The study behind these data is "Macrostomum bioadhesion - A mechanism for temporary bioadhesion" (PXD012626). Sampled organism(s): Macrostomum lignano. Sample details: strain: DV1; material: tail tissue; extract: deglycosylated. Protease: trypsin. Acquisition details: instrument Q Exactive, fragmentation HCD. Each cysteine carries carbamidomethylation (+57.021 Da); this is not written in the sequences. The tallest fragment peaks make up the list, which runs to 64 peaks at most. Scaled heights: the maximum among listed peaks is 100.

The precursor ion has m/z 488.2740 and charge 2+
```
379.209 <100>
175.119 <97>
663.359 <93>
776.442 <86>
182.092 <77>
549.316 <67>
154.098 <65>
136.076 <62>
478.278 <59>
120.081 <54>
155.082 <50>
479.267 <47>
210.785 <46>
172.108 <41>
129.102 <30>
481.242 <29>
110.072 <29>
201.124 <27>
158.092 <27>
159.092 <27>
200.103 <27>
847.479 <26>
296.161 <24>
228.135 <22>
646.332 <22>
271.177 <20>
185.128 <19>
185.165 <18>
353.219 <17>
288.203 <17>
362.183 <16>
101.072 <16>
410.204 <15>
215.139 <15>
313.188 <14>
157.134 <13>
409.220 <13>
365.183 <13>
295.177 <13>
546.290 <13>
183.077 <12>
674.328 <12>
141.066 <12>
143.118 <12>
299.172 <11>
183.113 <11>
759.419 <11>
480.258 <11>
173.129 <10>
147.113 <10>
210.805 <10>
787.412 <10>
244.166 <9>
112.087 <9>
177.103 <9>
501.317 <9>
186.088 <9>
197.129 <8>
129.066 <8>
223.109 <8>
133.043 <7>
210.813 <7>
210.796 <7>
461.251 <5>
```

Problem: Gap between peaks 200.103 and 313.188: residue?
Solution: The gap is 113.085, which matches leucine or isoleucine (L/I), residue mass 113.084.

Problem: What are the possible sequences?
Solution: QALNAVGFR
Certainty: 99%
Could also be: none

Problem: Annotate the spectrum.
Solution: 101.07 -> a1 | 112.09 -> imm. R-NH3 | 120.08 -> imm. F | 157.13 -> internal AL-CO | 158.09 -> y1-NH3 | 172.11 -> a2 | 175.12 -> y1 | 182.09 -> b2-H2O | 183.08 -> b2-NH3 | 185.13 -> internal AL | 186.09 -> internal NA | 200.10 -> b2 | 228.14 -> internal LN | 295.18 -> b3-H2O | 296.16 -> b3-NH3 | 299.17 -> internal ALN | 313.19 -> b3 | 362.18 -> y3-NH3 | 379.21 -> y3 | 409.22 -> b4-H2O | 410.20 -> b4-NH3 | 461.25 -> y4-NH3 | 478.28 -> y4 | 479.27 -> p-H2O^2+ | 480.26 -> b5-H2O | 481.24 -> b5-NH3 | 549.32 -> y5 | 646.33 -> y6-NH3 | 663.36 -> y6 | 759.42 -> y7-NH3 | 776.44 -> y7 | 847.48 -> y8

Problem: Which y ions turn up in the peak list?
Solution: y1, y3, y4, y5, y6, y7 and y8.

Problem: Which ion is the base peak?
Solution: Assignment for m/z 379.209: y3, i.e. the last 3 residues (GFR), charge 1+.

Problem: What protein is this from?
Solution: Calpain-3 (BOX15_Mlig019924g1, A0A267EIH1), residues 640 to 648; number of other genes with the same peptide: 5.

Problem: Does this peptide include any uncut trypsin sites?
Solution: No missed cleavages.